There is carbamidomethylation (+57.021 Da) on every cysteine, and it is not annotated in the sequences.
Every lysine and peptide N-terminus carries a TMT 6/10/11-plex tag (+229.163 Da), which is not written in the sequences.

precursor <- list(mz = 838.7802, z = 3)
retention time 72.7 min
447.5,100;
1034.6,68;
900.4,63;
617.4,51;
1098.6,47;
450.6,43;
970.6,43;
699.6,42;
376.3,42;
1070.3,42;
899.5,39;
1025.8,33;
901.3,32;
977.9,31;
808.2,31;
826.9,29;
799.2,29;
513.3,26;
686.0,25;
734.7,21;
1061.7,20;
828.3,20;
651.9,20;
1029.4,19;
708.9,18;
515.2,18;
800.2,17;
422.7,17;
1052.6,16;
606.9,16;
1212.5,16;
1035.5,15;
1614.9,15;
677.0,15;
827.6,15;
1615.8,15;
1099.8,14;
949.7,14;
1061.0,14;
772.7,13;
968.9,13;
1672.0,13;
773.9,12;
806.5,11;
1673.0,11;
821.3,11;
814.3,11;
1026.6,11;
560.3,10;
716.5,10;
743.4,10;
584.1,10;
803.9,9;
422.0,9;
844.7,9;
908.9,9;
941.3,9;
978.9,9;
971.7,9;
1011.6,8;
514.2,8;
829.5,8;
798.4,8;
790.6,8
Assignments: 376.3 [y1 +K], 447.5 [y2 +A], 560.3 [y3 +L], 617.4 [y4 +G], 900.4 [y7 +GPE], 1029.4 [y8 +E], 651.9 [y11²⁺ +GTD], 708.9 [y12²⁺ +N], 772.7 [y13²⁺ +Q], 908.9 [y16²⁺ +EAA], 513.3 [b3 +LAV], 699.6 [b4 +W], 828.3 [b5 +E], 899.5 [b6 +A], 970.6 [b7 +A], 1098.6 [b8 +Q], 1212.5 [b9 +N], 686.0 [b11²⁺ +GT], 743.4 [b12²⁺ +D], 1614.9 [b13 +E], 808.2 [b13²⁺], 1672.0 [b14 +G], 949.7 [b16²⁺ +PE], 977.9 [b17²⁺ +G], 1034.6 [b18²⁺ +L], 1070.3 [b19²⁺ +A], 1011.6 [y8-H2O], 677.0 [b11-H2O²⁺], 734.7 [b12-H2O²⁺], 827.6 [b14-H2O²⁺], 1025.8 [b18-H2O²⁺], 450.6 [b6²⁺ or y7²⁺], 514.2 [b3 iso1], 829.5 [b5 iso1], 901.3 [y7 iso1], 971.7 [b7 iso1], 1099.8 [b8 iso1], 1673.0 [b14 iso1]
Proposed peptides:
1. LAVWEAAQNGTDEGPEGLAK [confident, 99%]
PTMs: only the fixed ones
Precursor mass error: +0.8 ppm
Explained intensity: 75%
Organism: Mus musculus
Neutral mass: 2513.319 Da
Order not shown by the fragments: L1-V3, G10-T11, P15-E16

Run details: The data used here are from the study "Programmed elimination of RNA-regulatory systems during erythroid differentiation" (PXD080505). The study covers Homo sapiens and Mus musculus. Conditions of this sample: material: sorted blood reticulocytes; method: TMT multiplexed, SPS-MS3 with FAIMS; fraction: BPRP fraction 06. Proteolysis: trypsin. Dissociation method: CID. Fragment tolerance: 0.5 m/z.